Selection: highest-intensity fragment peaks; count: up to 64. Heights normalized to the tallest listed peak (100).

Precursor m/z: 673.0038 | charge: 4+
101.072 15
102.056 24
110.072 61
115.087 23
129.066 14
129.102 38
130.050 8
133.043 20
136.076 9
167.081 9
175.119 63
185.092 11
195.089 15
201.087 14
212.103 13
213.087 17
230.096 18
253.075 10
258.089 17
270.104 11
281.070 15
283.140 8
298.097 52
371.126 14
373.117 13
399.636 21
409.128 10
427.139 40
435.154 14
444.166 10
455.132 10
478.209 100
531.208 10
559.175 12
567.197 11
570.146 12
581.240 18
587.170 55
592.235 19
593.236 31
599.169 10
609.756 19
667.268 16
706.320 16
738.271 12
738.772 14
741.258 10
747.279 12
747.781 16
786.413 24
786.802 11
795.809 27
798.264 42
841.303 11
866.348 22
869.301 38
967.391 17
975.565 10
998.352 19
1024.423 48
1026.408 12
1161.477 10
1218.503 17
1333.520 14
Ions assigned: y1 +R at 175.119, y4 +GMD at 478.209, y5 +D at 593.236, y6 +L at 706.320, y7 +C[Carbamidomethyl] at 866.348, y8 +T at 967.391, y9 +G at 1024.423, y10 +H at 1161.477, y10^2+ at 581.240, y11 +G at 1218.503, y11^2+ at 609.756, y12 +N[Deamidated] at 1333.520, y12^2+ at 667.268, y13^2+ +C[Carbamidomethyl] at 747.279, y14^2+ +P at 795.809, b2 +C[Carbamidomethyl]H at 298.097, b3 +E at 427.139, b4 +C[Carbamidomethyl] at 587.170, b6^2+ +PG at 371.126, b7 +G at 798.264, b7^2+ at 399.636, b8 +A at 869.301, b8^2+ at 435.154, b9 +E at 998.352, y13-18^2+ at 738.271, y13-17^2+ at 738.772, y14-18^2+ at 786.802, b3-18 at 409.128, a1 at 133.043, a2 at 270.104, a4 at 559.175, a8 at 841.303, internal GA-28 at 101.072, internal GA at 129.066, internal GH at 195.089, internal AE at 201.087, internal PGG at 212.103, internal C[Carbamidomethyl]P-28 at 230.096, internal C[Carbamidomethyl]P at 258.089, internal PGGA at 283.140, internal PC[Carbamidomethyl]N[Deamidated] at 373.117, internal PC[Carbamidomethyl]N[Deamidated]GH at 567.197, imm E at 102.056, imm H at 110.072, y13^2+ isotope at 747.781
Candidate peptides:
* C[Carbamidomethyl]HEC[Carbamidomethyl]PGGAETPC[Carbamidomethyl]N[Deamidated]GHGTC[Carbamidomethyl]LDGMDR - 0.99
Modifications: carbamidomethylation on C1, carbamidomethylation on C4, carbamidomethylation on C12, deamidation on N13 and carbamidomethylation on C18; Monoisotopic mass: 2687.9880 Da; Mass error: -0.7 ppm; Share of listed intensity explained: 80%; Measured neutral mass: 2687.986 Da; Stretches of unproven order: C1-H2, P5-G6, G21-D23

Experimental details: The sample material stems from Homo sapiens. Conditions of this sample: strain: HUVEC (primary human umbilical vein endothelial cells); material: endothelial cells; treatment: interleukin 1-beta; extract: nuclear protein fraction; method: label-free DDA, Q Exactive. The digesting enzyme was trypsin. Frag. method: HCD.